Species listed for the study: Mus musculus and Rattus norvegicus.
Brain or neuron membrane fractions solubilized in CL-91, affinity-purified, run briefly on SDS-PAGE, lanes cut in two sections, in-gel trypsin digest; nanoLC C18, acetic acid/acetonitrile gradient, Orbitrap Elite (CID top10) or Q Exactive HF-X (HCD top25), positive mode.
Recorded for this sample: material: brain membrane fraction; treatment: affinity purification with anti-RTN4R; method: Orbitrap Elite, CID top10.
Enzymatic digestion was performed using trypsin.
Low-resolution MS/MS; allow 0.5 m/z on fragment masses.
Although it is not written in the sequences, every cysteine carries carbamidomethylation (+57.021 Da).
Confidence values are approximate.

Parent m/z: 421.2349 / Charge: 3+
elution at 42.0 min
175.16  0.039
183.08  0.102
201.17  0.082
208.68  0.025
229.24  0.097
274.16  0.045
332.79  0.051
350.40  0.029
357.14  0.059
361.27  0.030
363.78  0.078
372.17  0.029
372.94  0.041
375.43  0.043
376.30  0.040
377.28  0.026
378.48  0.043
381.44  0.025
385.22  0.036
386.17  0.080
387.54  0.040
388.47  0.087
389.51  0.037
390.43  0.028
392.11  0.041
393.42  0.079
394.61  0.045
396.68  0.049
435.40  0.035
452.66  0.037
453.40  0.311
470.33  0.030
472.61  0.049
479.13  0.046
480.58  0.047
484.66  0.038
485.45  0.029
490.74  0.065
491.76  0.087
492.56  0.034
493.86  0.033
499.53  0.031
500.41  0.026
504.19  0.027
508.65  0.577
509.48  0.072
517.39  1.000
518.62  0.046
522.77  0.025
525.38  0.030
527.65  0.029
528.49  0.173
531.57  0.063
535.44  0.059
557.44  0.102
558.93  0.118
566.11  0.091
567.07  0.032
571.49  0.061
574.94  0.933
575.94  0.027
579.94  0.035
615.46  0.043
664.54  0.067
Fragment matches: y4 (517.39), y5 (664.54), y7++ (453.40), y9++ (574.94), b2 (229.24), b4 (470.33), y9-H2O++ (566.11), a2 (201.17)
Putative peptide: LDQLQFDVRK (very high)
Modified residues: none | Elemental formula: C56H92N16O17 | Calculated mass: 1260.6826 Da | Precursor error: +0.2 ppm | Intensity explained: 44% | Backbone bonds with an ion: 6 of 9 | Order not shown by the fragments: D7-K10